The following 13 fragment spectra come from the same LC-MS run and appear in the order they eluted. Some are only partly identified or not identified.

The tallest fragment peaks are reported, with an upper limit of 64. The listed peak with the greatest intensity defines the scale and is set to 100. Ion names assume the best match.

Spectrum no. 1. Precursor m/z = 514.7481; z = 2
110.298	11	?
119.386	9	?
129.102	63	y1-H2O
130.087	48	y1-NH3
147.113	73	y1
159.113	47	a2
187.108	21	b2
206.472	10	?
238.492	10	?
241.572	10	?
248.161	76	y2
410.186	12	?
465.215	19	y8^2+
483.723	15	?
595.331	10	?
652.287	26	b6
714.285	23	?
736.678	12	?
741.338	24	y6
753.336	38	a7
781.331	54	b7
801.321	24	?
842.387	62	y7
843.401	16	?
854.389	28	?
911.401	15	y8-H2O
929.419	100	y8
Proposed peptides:
* VSTNVEETK, carrying a sodium ion in place of a proton (+21.982 Da) at an undetermined site: 90%
Neutral mass: 1027.482 Da

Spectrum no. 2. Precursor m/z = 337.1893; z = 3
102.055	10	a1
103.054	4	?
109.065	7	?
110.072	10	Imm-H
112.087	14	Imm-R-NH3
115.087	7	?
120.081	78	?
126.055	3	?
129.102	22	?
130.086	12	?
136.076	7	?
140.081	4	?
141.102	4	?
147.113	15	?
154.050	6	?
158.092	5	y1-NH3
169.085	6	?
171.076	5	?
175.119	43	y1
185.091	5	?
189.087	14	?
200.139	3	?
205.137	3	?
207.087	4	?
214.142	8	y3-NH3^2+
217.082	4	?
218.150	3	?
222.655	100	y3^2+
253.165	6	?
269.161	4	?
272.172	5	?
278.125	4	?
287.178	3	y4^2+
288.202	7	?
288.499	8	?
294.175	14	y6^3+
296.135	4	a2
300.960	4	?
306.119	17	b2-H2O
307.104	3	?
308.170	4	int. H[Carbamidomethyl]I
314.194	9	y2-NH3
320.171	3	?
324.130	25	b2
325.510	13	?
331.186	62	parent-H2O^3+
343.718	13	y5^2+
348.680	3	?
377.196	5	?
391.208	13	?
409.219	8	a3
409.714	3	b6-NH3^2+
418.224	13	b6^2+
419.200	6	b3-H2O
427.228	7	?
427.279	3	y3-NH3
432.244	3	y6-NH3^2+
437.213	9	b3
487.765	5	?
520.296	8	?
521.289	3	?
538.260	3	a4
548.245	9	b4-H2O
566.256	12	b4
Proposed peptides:
* EH[Carbamidomethyl]IELRR: 45%
* [Carbamidomethyl]-EHIELRR: 10%
Neutral mass: 1008.546 Da

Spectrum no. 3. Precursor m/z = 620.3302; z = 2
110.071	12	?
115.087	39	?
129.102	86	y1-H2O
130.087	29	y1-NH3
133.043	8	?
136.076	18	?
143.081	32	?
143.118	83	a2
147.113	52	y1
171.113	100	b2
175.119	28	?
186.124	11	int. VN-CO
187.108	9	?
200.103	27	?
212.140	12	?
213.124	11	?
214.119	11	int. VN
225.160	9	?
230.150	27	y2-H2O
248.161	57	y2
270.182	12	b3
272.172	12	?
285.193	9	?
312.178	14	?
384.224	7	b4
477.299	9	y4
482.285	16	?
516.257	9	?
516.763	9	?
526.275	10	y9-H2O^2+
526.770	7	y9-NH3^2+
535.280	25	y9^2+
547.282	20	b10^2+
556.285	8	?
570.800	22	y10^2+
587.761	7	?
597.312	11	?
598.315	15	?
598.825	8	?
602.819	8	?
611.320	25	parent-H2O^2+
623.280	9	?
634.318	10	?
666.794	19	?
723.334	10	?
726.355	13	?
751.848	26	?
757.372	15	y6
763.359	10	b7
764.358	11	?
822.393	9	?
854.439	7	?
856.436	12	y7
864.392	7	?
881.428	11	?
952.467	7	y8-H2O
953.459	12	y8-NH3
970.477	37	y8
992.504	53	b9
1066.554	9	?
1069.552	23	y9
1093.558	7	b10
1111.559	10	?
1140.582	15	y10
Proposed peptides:
* VAVNVEETKTK with a sodium ion in place of a proton (+21.982 Da); the site is not settled: 90%
Neutral mass: 1238.646 Da

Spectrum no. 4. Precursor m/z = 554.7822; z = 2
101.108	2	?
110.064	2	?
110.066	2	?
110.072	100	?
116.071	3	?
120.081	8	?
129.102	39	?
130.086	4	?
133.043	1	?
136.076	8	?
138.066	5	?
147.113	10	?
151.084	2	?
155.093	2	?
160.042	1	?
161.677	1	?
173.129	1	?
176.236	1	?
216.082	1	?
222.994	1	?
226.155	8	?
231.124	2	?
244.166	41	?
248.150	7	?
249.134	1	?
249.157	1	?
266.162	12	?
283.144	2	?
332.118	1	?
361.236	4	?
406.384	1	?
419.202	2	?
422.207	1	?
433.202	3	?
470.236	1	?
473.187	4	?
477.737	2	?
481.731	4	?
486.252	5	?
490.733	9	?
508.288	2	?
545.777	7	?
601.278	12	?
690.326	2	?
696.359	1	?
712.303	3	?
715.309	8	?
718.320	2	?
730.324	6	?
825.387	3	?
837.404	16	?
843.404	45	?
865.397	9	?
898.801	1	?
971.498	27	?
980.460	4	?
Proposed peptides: no reliable match
Neutral mass: 1107.550 Da

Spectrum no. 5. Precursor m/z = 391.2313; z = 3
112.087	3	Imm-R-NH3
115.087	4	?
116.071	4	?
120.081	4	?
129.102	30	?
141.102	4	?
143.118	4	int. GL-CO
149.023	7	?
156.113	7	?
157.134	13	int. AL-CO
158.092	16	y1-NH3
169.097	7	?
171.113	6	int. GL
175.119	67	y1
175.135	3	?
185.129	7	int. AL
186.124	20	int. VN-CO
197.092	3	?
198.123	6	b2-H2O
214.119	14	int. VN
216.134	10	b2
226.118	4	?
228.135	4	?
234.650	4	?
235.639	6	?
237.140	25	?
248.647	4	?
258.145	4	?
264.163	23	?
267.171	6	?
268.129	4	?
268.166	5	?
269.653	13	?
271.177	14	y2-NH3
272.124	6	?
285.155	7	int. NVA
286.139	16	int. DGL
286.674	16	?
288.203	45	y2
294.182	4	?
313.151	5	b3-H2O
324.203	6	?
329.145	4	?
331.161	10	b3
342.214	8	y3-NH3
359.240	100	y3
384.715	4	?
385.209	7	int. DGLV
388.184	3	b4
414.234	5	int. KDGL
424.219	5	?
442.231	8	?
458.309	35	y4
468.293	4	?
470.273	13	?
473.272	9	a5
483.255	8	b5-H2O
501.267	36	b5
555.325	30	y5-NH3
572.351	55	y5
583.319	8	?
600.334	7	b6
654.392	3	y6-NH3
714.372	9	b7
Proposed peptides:
* SKDGLVNVALR: 98%
Cleavages seen: 9 of 10
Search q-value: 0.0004
Neutral mass: 1170.672 Da

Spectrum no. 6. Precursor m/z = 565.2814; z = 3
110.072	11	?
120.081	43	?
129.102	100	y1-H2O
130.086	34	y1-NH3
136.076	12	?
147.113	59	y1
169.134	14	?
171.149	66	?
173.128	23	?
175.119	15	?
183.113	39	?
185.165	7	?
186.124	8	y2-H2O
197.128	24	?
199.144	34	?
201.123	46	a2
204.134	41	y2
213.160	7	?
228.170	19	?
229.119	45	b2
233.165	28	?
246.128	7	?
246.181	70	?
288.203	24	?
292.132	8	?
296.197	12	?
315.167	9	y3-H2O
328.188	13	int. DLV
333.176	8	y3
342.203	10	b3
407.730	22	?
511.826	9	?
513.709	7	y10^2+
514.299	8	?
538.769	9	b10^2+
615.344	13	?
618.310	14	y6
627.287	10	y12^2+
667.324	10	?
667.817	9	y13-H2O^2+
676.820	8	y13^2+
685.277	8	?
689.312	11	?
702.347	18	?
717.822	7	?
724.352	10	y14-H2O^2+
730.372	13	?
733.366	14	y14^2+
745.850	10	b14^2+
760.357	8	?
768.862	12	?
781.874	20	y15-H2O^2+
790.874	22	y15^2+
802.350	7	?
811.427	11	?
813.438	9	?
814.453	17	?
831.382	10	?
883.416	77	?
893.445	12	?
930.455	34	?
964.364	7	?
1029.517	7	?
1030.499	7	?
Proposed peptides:
* IDLVVKPGTDEGVEGK, carrying a calcium ion in place of two protons (+37.947 Da) at an undetermined site: 90%
Neutral mass: 1692.822 Da

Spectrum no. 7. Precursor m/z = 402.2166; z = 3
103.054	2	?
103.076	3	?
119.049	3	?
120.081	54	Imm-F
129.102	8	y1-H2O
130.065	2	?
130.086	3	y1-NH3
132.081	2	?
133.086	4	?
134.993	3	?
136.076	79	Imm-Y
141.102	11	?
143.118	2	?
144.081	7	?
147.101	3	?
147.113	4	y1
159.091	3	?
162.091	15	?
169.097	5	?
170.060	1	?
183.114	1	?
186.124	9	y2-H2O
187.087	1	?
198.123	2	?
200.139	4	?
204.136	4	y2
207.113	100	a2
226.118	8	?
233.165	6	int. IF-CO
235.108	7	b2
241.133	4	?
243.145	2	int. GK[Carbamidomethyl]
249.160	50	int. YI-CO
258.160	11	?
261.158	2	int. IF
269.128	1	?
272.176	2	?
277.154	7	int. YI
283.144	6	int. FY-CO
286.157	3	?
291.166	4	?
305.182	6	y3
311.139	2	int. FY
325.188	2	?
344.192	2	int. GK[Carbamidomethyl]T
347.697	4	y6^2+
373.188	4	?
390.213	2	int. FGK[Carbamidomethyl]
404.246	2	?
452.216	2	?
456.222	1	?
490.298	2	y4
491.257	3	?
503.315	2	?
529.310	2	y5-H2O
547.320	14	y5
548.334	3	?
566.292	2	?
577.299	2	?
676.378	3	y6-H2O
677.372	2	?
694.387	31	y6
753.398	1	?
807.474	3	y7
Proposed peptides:
* SFYIFGK[Carbamidomethyl]TGK: 90%
Cleavages seen: 8 of 9
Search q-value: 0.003
Neutral mass: 1203.628 Da

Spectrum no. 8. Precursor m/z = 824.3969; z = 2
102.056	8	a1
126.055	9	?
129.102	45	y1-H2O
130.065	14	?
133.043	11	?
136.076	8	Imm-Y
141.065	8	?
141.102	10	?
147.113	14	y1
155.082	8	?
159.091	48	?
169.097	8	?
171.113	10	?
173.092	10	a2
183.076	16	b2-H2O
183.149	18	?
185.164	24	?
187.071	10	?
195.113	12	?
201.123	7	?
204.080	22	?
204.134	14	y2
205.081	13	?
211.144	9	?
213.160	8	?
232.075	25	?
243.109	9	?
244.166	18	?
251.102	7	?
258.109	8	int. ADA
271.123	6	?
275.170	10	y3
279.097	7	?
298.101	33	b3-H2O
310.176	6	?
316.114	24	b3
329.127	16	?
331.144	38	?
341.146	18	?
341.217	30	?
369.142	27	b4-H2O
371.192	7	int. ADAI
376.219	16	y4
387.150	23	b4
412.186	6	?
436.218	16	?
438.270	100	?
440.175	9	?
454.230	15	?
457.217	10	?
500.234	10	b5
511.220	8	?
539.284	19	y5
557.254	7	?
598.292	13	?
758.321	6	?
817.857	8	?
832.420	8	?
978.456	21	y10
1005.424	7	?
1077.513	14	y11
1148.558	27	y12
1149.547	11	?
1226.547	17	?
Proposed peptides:
* EADAIAVD[Dehydrated]GGEVYTAGK: 70%
* EADAIAVDGGE[Dehydrated]VYTAGK: 15%
Neutral mass: 1646.779 Da

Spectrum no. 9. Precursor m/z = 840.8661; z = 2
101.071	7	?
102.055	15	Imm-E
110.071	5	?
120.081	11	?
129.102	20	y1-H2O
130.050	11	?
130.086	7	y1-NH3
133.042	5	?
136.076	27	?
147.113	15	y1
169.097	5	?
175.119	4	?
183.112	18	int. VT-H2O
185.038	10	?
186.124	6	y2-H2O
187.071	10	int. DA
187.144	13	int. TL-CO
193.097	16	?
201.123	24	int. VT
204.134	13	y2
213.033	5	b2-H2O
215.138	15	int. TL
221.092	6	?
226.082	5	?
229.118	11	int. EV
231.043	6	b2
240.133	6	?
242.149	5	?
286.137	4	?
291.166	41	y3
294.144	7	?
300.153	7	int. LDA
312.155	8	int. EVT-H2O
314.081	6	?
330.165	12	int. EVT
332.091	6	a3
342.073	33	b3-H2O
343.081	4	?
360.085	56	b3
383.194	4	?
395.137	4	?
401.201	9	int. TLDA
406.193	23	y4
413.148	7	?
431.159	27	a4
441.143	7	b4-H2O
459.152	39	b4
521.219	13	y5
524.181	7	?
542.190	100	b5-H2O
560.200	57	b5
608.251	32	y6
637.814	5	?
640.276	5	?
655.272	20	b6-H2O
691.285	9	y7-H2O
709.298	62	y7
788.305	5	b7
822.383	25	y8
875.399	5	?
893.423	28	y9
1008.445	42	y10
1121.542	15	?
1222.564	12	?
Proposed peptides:
* C[Pyro-carbamidomethyl]SEVTLDAITSDDSGK: 75%
Neutral mass: 1679.718 Da

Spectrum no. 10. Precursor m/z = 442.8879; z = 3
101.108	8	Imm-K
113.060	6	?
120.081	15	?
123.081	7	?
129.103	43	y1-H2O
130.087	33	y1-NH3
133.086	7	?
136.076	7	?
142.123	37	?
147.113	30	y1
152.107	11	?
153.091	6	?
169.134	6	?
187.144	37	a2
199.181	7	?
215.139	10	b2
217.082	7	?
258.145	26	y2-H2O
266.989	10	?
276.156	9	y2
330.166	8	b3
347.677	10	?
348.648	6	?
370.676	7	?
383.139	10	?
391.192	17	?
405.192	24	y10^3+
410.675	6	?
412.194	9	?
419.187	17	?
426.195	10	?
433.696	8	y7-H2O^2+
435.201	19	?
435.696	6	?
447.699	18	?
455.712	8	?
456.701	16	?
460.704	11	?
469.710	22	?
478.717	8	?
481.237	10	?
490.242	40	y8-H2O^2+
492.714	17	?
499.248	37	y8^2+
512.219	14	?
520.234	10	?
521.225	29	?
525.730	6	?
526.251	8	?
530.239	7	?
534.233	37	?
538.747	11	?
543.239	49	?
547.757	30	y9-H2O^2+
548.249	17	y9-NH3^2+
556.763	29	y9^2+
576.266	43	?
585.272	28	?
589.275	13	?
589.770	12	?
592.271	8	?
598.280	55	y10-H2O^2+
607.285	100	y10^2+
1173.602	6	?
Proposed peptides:
* ITDLLSQLEEK and a calcium ion in place of two protons (+37.947 Da), position not fixed by the fragments: 90%
Neutral mass: 1325.642 Da

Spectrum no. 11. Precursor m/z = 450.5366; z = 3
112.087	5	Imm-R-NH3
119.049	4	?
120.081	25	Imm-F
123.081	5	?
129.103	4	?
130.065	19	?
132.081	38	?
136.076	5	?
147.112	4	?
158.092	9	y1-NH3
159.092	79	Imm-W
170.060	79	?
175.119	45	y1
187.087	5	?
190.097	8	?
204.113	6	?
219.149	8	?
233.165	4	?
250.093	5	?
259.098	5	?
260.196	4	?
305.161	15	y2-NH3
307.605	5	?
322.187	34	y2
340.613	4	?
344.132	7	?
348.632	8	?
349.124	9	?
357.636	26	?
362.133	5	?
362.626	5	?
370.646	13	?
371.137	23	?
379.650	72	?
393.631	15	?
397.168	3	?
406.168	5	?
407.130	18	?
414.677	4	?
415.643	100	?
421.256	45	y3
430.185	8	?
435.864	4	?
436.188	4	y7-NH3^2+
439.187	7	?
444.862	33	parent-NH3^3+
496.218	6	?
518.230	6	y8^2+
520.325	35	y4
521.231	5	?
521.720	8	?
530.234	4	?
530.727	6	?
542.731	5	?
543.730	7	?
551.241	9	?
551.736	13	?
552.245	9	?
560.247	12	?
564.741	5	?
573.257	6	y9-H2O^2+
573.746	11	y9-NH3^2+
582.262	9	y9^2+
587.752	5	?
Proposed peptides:
* WQFNTDVVFR, carrying a calcium ion in place of two protons (+37.947 Da) at an undetermined site: 90%
Neutral mass: 1348.588 Da

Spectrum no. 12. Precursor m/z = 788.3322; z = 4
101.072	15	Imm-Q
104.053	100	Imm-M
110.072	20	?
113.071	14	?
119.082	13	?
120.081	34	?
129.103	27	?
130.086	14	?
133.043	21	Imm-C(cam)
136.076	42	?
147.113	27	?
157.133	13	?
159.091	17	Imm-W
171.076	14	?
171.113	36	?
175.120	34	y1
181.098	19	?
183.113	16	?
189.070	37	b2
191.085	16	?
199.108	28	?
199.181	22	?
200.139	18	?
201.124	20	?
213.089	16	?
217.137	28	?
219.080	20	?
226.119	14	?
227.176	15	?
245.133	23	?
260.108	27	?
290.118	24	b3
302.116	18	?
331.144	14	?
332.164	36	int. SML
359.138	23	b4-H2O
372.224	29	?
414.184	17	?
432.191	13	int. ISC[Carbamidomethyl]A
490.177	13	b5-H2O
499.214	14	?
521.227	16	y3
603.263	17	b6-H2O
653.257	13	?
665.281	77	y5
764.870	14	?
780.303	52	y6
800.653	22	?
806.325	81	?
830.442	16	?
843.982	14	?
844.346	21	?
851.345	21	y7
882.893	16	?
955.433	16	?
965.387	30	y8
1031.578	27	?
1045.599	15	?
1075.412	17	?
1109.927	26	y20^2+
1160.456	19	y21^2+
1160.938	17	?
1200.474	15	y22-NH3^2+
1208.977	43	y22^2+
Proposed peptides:
* MGTSMLLPTAGGDLEISC[Carbamidomethyl]ANQNADGSC[Carbamidomethyl]WR, carrying a calcium ion in place of two protons (+37.947 Da) at an undetermined site: 40%
Neutral mass: 3149.300 Da

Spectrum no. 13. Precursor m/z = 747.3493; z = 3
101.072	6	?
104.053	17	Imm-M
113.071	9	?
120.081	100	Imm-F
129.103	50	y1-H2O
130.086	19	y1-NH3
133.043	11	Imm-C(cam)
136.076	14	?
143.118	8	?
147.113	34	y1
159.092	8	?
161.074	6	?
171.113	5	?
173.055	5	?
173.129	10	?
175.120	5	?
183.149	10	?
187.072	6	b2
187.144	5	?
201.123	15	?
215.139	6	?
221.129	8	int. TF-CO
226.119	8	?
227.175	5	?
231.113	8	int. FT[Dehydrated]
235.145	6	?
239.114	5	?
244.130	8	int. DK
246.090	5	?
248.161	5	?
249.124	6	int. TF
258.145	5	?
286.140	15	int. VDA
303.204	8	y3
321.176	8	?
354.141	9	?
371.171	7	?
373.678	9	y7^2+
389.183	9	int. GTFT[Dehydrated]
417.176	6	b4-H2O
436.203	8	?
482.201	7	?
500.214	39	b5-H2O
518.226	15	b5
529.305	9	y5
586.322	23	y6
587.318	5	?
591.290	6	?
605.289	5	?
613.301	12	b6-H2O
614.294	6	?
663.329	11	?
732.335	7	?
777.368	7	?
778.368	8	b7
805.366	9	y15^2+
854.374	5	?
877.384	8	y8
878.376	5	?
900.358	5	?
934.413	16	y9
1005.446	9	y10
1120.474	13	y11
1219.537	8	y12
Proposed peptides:
* EGTFT[Dehydrated]LFDKVDAGMC[Carbamidomethyl]GPEGVK: 55%
* EGT[Dehydrated]FTLFDKVDAGMC[Carbamidomethyl]GPEGVK: 30%
Neutral mass: 2239.026 Da

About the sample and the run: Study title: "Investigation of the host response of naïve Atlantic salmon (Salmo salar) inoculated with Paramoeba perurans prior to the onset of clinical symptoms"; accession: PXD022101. Derived from Salmo salar. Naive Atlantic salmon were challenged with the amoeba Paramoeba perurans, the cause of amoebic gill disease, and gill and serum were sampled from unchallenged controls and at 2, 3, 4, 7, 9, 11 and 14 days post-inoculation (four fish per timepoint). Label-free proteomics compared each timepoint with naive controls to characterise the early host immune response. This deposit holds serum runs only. Conditions of this sample: material: blood serum. Proteins were digested with trypsin. The fragmentation method was HCD, and the measurements were made on Q Exactive.